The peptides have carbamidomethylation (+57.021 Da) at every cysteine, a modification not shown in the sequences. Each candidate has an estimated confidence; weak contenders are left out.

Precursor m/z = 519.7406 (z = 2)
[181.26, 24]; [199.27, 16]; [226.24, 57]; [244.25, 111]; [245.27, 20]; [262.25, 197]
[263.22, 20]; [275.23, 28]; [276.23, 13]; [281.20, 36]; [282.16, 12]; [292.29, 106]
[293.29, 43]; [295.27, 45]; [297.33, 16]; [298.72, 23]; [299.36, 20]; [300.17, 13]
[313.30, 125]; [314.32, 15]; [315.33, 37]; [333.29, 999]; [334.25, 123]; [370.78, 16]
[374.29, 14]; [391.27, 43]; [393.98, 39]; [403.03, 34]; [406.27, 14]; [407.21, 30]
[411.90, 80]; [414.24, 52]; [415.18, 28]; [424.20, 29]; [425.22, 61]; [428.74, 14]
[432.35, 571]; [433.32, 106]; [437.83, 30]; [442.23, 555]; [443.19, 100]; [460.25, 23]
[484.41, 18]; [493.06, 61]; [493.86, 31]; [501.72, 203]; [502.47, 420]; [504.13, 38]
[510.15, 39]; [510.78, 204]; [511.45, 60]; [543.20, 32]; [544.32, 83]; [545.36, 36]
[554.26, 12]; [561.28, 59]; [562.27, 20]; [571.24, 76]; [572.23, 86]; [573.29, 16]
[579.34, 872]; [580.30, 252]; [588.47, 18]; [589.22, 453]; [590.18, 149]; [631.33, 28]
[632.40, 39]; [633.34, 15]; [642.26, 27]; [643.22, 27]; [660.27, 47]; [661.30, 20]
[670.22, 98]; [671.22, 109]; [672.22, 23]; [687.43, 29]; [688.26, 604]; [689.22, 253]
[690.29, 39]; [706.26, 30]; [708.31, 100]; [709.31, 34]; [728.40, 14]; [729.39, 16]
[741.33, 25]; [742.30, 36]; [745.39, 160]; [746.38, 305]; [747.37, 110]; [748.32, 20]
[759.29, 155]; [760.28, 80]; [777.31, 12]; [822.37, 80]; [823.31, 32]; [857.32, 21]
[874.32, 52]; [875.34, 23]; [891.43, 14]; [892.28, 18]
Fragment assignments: y2 +DK (262.25), y3 +A (333.29), y4 +V (432.35), y5 +F (579.34), y6 +E (708.31), y7 +N (822.37), y7(2+) (411.90), b4 (460.25), y2-H2O (244.25), y3-H2O (315.33), y4-H2O (414.24), b3-H2O (313.30), b4-H2O (442.23), b5-H2O (589.22), p-H2O(2+) (510.78), y4 13C (433.32), y5 13C (580.30), b5-H2O 13C (590.18), y6 13C (709.31), y7 13C (823.31)
Rank 1: ESNEFVADK (confident, 99%)
Elemental formula: C44H67N11O18 | Theoretical neutral mass: 1037.4666 Da | Explained intensity: 51% | Protein's organism: Ceratopteris richardii | Residues whose order the peaks leave open: E1-S2, D8-K9

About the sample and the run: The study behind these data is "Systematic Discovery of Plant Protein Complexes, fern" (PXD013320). The origin of the sample is Ceratopteris richardii. Experimental condition: run type: fraction series; material: frond extract; extract: native extract, size exclusion chromatography. Digestion was done with trypsin. The mass spectrometer used for acquisition was Orbitrap Fusion. MS2 resolution: low (0.5 m/z tolerance).